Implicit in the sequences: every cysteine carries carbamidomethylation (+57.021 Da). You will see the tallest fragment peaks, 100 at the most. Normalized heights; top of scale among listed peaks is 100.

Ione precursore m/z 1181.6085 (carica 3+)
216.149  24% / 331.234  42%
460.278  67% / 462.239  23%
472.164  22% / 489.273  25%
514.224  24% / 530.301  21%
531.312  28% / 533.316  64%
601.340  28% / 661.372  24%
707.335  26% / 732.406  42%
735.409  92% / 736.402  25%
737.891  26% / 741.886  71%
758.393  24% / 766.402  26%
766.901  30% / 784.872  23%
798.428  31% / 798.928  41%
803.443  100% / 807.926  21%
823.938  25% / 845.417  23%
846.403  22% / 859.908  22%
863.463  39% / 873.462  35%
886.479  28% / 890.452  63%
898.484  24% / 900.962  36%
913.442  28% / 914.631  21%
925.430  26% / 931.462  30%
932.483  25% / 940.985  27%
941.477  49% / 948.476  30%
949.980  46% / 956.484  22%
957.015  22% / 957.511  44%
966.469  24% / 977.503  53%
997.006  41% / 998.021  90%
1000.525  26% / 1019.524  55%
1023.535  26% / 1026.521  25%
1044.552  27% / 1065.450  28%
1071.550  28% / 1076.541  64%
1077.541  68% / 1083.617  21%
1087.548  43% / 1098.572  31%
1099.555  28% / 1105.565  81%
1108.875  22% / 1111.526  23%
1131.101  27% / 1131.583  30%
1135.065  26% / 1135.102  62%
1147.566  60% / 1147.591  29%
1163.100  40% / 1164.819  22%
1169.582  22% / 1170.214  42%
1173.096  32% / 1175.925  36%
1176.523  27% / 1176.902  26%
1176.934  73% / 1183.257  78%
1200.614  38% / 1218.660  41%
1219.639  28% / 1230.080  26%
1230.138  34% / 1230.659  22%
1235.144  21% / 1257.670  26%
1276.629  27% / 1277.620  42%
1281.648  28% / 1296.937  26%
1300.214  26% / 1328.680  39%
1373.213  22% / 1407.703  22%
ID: IRYGTGSLEGYVSVDTVTIGGAKIQNQGFAEAIK [0.90]
Elemental formula: C157H252N42O51
Monoisotopic mass: 3541.8417 Da
Error: -10.7 ppm
Share of listed intensity explained: 30%
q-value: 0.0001
Neutral mass: 3541.804 Da
Fragment annotation: y3+ = 331.234, y4+ = 460.278, y5+ = 531.312, y7+ = 735.409, y14++ = 737.891, b14++ = 741.886, y15++ = 766.402, y15++ isotope = 766.901, y8+ = 863.463, b17-H2O++ = 890.452, b18-H2O++ = 940.985, b18-NH3++ = 941.477, b18++ = 949.980, b9+ = 977.503, b19-NH3++ = 998.021, b20-NH3++ = 1026.521, y10-H2O+ = 1087.548, y10+ = 1105.565, b23++ = 1163.100, parent-NH3+++ = 1175.925, y11-H2O+ = 1200.614, y11+ = 1218.660, b24++ = 1219.639
Probably mixed in: QLINDLDQIIQATLWLDQM(ox)EAGSEAAQCLLK, charge 3, m/z 1182.27; its peaks: y4+ = 533.316, y5+ = 661.372, y6+ = 732.406, y7+ = 803.443, y8+ = 932.483, y9+ = 1019.524, y10+ = 1076.541

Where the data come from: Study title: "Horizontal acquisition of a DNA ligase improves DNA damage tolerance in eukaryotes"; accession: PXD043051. organism=Adineta vaga. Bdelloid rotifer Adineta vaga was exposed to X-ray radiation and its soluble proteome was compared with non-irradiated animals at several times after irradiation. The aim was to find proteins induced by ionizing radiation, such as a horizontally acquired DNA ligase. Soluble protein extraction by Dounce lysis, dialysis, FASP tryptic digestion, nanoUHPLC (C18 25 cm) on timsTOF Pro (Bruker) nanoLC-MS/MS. Sample conditions: material: whole animal soluble protein extract. Digested with trypsin. Recorded on timsTOF Pro.